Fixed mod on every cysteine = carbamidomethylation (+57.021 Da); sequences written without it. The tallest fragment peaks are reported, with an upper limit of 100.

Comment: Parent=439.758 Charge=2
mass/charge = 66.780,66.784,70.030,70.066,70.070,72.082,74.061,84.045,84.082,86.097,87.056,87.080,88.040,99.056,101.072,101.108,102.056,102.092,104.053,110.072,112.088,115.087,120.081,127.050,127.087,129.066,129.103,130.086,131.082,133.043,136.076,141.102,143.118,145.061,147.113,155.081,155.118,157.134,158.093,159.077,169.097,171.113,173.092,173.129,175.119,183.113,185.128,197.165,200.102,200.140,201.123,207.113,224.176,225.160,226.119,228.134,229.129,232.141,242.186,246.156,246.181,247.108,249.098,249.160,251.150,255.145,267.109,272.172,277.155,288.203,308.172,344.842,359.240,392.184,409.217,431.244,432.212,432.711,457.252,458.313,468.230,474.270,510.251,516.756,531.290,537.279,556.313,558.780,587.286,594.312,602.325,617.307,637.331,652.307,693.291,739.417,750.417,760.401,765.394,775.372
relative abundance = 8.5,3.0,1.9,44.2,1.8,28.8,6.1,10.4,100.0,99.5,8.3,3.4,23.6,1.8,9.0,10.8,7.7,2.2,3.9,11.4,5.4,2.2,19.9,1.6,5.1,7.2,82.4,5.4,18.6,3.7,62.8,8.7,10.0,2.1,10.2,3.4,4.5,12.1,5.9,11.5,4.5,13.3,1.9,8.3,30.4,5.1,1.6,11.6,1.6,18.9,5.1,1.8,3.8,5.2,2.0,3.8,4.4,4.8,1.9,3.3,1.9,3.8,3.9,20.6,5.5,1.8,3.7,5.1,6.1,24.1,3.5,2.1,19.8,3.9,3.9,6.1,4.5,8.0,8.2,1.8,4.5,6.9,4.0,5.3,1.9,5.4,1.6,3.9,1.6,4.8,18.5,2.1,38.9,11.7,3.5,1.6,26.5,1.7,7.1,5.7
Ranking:
1) KLYDLAR - almost certain, 99%
Mods: none; Share of listed intensity explained: 42%; Cleavages seen: 6 of 6; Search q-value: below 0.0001; Source protein: Sulfatase (Pden_2286, A1B4D3); Order not shown by the fragments: none
Matched peaks: imm. K-NH3 = 84.082 | imm. L/I = 86.097 | imm. D = 88.040 | a1 = 101.108 | imm. R-NH3 = 112.088 | imm. Y = 136.076 | y1-NH3 = 158.093 | y1 = 175.119 | b2-H2O = 224.176 | b2-NH3 = 225.160 | y2-NH3 = 229.129 | b2 = 242.186 | y2 = 246.156 | y3 = 359.240 | int(LYD) = 392.184 | p-NH3 2+ = 431.244 | y4 = 474.270 | y5 = 637.331 | y6 = 750.417
Probably mixed in: NLDQSFR (2+, m/z 440.22): b2 = 228.134 | y3 = 409.217 | y4 = 537.279 | y5 = 652.307 | y6 = 765.394

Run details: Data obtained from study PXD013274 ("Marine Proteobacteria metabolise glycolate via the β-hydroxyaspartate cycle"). Derived from Paracoccus denitrificans PD1222. Sample conditions: strain: PD1222; material: cells; time: mid-exponential phase; extract: SDS lysate, tryptic peptides (SP3). The protein sample was treated with trypsin for digestion. The mass spectrometer used for acquisition was Q Exactive.